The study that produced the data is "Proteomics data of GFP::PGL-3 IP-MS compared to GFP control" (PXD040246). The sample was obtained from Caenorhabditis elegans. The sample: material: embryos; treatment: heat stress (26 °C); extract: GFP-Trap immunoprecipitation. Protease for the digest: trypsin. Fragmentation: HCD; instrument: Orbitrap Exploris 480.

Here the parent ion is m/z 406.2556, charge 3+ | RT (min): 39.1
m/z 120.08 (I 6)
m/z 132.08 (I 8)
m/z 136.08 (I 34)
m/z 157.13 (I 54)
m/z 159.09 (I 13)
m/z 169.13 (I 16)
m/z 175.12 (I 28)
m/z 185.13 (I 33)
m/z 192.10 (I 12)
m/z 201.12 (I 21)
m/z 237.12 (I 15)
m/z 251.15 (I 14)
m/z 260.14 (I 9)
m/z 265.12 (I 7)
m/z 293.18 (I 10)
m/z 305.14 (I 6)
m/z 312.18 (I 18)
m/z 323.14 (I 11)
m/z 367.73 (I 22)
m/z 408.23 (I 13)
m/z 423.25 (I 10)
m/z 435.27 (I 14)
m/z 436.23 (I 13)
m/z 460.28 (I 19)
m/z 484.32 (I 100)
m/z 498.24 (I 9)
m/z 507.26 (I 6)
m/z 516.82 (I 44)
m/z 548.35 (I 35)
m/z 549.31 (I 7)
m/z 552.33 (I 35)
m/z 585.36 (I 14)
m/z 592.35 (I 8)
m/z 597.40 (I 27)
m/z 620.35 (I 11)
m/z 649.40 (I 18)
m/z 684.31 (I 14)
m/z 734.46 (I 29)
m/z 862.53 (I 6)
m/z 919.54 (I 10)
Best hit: LALGQHLPVIR
Certainty: very high, 99%
Modifications: none
Calculated mass: 1215.7452 Da
Bond coverage: 8 of 10
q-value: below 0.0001
Source protein: Multifunctional protein pyr-1 (pyr-1, Q18990)
Residues: 706-716
Organism: Caenorhabditis elegans
Observed mass: 1215.745 Da
Residues whose order the peaks leave open: P8-I10
Labelled peaks: y1 (175.12) | y4 (484.32) | y5 (597.40) | y6 (734.46) | y6++ (367.73) | y7 (862.53) | y8 (919.54) | y8++ (460.28) | y9++ (516.82) | y10++ (552.33) | b2 (185.13) | b6 (620.35) | y7-NH3++ (423.25) | a2 (157.13) | a6 (592.35) | internal HL (251.15) | internal GQH (323.14) | internal LGQH (436.23)